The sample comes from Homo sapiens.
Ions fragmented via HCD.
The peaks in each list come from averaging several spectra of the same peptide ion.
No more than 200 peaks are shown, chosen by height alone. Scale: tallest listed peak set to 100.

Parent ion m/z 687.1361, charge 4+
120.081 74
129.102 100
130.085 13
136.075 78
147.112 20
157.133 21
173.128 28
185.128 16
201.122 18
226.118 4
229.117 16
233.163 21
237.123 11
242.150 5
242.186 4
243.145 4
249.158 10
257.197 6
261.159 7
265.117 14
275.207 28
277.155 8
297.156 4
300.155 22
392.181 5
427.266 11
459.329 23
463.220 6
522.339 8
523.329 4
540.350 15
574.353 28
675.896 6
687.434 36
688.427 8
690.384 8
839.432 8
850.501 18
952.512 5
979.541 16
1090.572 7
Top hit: IANKLFGEKTYLFLQEYLDAIKK (90%)
Mods: none; Elemental formula: C131H205N29O35; Calculated mass: 2744.5153 Da; Share of listed intensity explained: 86%; Order taken from the database: I1-A2, N3-K4, F6-Q15, Y17-L18, A20-I21
Labelled peaks:
* 147.112 = y1 +K
* 275.207 = y2 +K
* 459.329 = y4 +AI
* 574.353 = y5 +D
* 850.501 = y7 +YL
* 979.541 = y8 +E
* 185.128 = b2 +IA
* 427.266 = b4 +NK
* 540.350 = b5 +L
* 129.102 = y1-18
* 130.085 = y1-17
* 257.197 = y2-18
* 1090.572 = y9-17
* 522.339 = b5-18
* 523.329 = b5-17
* 157.133 = a2
* 201.122 = int. LD-28
* 229.117 = int. LD
* 233.163 = int. LF-28
* 237.123 = int. TY-28
* 242.150 = int. LQ
* 242.186 = int. KL
* 243.145 = int. NK
* 249.158 = int. YL-28
* 261.159 = int. LF
* 265.117 = int. TY
* 277.155 = int. YL
* 300.155 = int. LDA
* 392.181 = int. YLD
* 463.220 = int. YLDA
* 120.081 = imm(F)
* 136.075 = imm(Y)